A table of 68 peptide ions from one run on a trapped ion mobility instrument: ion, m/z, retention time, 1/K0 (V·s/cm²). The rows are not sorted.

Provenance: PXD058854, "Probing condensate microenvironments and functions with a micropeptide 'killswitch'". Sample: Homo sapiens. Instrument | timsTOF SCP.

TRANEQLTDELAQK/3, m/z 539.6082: 21.6 min, 1/K0 0.795
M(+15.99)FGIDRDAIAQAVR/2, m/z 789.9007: 39.3 min, 1/K0 1.057
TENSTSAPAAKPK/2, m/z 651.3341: 10.7 min, 1/K0 0.975
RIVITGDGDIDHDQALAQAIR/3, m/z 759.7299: 35.1 min, 1/K0 0.951
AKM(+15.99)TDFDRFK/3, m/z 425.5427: 22.3 min, 1/K0 0.716
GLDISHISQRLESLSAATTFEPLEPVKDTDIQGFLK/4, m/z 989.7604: 59.8 min, 1/K0 1.085
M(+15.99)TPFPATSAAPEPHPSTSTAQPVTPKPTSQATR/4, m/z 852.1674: 29.5 min, 1/K0 1.097
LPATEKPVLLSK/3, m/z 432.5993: 26.5 min, 1/K0 0.788
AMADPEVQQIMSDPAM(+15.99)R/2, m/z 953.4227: 36.3 min, 1/K0 1.142
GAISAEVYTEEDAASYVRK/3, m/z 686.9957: 32.6 min, 1/K0 0.959
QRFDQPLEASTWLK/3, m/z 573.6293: 40.0 min, 1/K0 0.814
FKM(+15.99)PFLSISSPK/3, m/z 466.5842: 45.5 min, 1/K0 0.760
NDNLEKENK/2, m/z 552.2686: 18.2 min, 1/K0 0.869
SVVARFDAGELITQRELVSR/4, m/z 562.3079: 40.1 min, 1/K0 0.860
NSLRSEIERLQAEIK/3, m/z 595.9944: 40.8 min, 1/K0 0.867
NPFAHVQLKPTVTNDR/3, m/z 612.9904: 28.3 min, 1/K0 0.865
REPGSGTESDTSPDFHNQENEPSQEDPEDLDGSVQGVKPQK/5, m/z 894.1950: 26.1 min, 1/K0 1.086
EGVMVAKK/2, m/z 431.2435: 11.6 min, 1/K0 0.784
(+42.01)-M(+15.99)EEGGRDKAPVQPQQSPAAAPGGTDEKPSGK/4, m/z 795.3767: 16.3 min, 1/K0 1.032
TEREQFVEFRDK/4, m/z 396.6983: 20.7 min, 1/K0 0.722
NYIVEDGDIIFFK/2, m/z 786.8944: 48.9 min, 1/K0 1.046
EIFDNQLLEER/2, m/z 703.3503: 39.0 min, 1/K0 0.980
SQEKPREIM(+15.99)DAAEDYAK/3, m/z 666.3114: 27.3 min, 1/K0 0.913
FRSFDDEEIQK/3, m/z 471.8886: 22.5 min, 1/K0 0.768
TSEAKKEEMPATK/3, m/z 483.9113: 11.0 min, 1/K0 0.823
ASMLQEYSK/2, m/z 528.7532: 22.0 min, 1/K0 0.854
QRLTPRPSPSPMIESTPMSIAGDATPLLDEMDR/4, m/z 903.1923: 51.1 min, 1/K0 0.958
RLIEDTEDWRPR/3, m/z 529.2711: 25.4 min, 1/K0 0.835
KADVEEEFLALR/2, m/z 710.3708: 39.1 min, 1/K0 0.986
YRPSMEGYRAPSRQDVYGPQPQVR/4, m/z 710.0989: 24.5 min, 1/K0 0.923
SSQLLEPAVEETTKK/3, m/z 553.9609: 26.2 min, 1/K0 0.858
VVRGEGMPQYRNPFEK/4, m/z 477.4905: 28.3 min, 1/K0 0.784
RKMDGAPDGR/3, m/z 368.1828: 10.6 min, 1/K0 0.727
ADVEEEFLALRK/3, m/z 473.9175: 38.3 min, 1/K0 0.751
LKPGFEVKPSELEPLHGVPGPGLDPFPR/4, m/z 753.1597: 46.4 min, 1/K0 0.990
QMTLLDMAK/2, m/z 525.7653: 38.6 min, 1/K0 0.864
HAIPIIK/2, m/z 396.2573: 21.0 min, 1/K0 0.839
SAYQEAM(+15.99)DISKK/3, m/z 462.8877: 21.9 min, 1/K0 0.747
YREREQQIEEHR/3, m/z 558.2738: 11.0 min, 1/K0 0.806
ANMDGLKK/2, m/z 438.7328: 11.5 min, 1/K0 0.777
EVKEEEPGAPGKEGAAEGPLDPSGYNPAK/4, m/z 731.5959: 26.5 min, 1/K0 0.982
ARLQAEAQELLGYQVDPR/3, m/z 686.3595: 40.1 min, 1/K0 0.917
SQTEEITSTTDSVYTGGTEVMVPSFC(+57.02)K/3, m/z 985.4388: 43.8 min, 1/K0 1.158
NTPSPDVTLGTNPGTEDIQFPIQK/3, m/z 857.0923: 44.2 min, 1/K0 1.049
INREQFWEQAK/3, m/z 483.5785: 24.5 min, 1/K0 0.779
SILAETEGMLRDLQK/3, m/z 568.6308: 50.0 min, 1/K0 0.859
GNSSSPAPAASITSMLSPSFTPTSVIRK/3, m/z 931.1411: 50.2 min, 1/K0 1.012
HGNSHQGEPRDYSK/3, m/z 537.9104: 10.2 min, 1/K0 0.765
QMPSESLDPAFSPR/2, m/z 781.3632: 34.6 min, 1/K0 1.014
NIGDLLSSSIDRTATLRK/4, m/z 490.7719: 41.8 min, 1/K0 0.792
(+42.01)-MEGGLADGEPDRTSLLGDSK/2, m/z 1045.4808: 38.3 min, 1/K0 1.210
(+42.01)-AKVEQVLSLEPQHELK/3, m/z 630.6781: 40.0 min, 1/K0 0.919
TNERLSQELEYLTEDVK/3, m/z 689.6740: 44.4 min, 1/K0 0.914
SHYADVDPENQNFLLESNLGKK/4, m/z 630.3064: 35.8 min, 1/K0 0.872
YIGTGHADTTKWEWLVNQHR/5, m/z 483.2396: 35.2 min, 1/K0 0.804
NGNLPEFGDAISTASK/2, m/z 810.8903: 36.3 min, 1/K0 1.040
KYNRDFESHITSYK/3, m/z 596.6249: 17.9 min, 1/K0 0.831
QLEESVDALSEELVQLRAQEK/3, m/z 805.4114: 49.6 min, 1/K0 1.043
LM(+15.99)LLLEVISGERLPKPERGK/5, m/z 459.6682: 45.6 min, 1/K0 0.773
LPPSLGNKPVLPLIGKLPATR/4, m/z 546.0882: 45.4 min, 1/K0 0.862
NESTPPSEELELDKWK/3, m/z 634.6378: 34.0 min, 1/K0 0.915
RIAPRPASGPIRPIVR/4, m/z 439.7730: 19.9 min, 1/K0 0.837
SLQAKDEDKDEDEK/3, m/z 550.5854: 10.7 min, 1/K0 0.803
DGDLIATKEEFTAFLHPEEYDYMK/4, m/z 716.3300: 51.3 min, 1/K0 0.959
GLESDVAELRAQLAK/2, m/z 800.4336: 42.9 min, 1/K0 1.108
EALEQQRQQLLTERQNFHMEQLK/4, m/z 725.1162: 32.4 min, 1/K0 0.937
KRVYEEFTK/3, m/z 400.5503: 15.1 min, 1/K0 0.710
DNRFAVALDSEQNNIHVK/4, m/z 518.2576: 32.4 min, 1/K0 0.779